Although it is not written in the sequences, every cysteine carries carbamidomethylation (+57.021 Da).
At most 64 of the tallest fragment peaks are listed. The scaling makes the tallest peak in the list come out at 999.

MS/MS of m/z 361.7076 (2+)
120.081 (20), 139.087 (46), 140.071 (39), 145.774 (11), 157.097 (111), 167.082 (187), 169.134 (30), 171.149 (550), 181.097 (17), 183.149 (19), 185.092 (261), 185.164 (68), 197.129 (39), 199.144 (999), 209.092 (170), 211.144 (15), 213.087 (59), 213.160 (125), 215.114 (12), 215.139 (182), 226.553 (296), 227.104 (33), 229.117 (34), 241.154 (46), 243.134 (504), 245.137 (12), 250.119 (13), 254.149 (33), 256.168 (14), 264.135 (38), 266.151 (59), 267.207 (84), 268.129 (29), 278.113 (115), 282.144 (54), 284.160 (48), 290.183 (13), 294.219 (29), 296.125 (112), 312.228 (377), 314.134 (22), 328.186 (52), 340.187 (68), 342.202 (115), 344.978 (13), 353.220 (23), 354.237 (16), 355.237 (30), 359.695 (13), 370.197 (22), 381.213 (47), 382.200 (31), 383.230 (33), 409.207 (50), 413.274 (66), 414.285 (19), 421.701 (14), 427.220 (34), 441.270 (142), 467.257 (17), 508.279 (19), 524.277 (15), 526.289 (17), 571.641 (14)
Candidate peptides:
1) VVPPDPV	moderate, 80%
Observed mass: 721.401 Da
Labelled peaks: 215.139 is y2; 427.220 is y4; 524.277 is y5; 199.144 is b2; 508.279 is b5; 197.129 is y2-H2O; 409.207 is y4-H2O; 171.149 is a2

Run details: The sample analysed here came from Fervidobacterium changbaicum. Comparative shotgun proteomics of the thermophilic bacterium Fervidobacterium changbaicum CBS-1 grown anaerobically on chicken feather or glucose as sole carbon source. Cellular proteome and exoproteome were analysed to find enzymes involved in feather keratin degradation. Conditions of this sample: strain: CBS-1; genome: CP026721. Proteins were subjected to digestion with trypsin. Which instrument? Orbitrap Exploris 480.